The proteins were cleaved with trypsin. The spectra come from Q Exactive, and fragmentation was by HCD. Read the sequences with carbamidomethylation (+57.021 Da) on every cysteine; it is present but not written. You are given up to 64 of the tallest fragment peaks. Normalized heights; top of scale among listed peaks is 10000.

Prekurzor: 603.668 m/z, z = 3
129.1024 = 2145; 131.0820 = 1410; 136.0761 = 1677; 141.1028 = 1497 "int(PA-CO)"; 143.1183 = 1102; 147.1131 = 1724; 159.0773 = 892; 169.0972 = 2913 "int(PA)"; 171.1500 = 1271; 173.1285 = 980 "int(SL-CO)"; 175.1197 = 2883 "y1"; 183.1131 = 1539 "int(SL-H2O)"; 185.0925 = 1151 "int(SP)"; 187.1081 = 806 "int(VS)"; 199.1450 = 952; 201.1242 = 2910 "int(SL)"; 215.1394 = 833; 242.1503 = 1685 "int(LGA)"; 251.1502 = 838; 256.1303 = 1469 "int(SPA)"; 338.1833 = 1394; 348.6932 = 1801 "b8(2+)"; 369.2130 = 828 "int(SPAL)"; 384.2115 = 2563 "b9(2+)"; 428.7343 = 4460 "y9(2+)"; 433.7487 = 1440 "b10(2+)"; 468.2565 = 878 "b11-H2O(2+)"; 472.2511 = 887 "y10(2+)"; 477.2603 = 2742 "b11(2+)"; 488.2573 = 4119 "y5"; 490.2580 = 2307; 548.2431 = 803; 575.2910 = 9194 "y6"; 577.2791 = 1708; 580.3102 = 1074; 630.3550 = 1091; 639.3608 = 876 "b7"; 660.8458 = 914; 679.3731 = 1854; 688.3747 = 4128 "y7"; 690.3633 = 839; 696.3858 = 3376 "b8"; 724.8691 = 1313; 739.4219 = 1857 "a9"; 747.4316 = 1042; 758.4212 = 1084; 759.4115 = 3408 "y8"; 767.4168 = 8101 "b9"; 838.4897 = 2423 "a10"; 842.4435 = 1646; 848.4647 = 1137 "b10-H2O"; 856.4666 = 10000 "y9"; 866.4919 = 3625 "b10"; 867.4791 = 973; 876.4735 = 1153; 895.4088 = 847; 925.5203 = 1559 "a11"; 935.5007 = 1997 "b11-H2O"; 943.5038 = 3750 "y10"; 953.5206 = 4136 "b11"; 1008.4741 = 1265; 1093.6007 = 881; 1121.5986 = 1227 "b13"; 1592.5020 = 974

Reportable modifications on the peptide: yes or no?
No.

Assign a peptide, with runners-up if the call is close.
RPAGGSLGAVSPALSGGQAR (confidence 0.99)